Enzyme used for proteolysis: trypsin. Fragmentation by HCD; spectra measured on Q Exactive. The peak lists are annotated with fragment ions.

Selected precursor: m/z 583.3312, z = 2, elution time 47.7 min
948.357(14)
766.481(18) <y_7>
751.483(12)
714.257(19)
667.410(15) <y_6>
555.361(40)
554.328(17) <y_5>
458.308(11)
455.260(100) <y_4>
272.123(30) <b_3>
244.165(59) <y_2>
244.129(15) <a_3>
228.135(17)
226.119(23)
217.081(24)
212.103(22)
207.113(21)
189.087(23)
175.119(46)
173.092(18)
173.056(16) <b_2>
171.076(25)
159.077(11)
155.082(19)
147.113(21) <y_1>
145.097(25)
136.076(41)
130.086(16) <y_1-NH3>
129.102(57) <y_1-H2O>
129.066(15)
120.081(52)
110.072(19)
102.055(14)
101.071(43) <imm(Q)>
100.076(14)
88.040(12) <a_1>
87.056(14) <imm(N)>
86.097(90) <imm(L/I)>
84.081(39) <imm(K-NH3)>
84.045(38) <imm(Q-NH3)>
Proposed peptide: DGVQVIVPNPK - confident
Formula: C52H88N14O16
Theoretical neutral mass: 1164.6503 Da
Mass error: -2.1 ppm
Matched intensity: 53%
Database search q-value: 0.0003
Stretches of unproven order: D1-G2, P8-N9